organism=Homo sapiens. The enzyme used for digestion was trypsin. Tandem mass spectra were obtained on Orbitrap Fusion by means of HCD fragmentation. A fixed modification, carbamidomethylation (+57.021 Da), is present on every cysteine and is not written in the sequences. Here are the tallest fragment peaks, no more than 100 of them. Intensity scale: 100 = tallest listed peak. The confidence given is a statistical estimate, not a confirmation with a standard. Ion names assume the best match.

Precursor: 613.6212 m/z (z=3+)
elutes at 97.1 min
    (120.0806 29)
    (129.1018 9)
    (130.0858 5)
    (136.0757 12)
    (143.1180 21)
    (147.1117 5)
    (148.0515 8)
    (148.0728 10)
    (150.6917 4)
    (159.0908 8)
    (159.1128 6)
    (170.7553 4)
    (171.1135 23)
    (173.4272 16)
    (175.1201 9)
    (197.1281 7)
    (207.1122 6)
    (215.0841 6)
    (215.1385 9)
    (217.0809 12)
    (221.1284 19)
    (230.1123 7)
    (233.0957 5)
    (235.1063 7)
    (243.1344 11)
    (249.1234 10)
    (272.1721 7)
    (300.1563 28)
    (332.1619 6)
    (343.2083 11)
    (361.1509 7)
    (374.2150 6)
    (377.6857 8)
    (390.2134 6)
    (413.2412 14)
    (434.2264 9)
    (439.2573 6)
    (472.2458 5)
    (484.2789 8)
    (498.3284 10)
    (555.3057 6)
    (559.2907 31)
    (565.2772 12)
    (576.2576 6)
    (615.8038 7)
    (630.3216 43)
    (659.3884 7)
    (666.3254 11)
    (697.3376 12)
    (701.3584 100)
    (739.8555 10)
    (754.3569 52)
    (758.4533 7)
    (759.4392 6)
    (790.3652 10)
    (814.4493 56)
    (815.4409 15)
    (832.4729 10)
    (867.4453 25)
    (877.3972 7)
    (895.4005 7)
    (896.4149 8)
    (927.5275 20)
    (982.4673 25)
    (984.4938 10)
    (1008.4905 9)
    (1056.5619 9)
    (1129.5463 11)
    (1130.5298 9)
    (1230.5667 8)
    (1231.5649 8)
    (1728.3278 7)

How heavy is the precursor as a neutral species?
1837.842 Da, which is the difference m/z − 1.00728 multiplied by 3.

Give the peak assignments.
175.1201 y1, 374.2150 y3, 697.3376 y6, 754.3569 y7, 377.6857 y7 2+, 867.4453 y8, 434.2264 y8 2+, 982.4673 y9, 1129.5463 y10, 565.2772 y10 2+, 1230.5667 y11, 615.8038 y11 2+, 666.3254 y12 2+, 739.8555 y13 2+, 790.3652 y14 2+, 361.1509 b4, 120.0806 imm F, 1231.5649 y11 iso1

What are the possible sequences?
- AGMTFTTFDLGGHEQAR	0.99

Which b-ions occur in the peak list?
b4.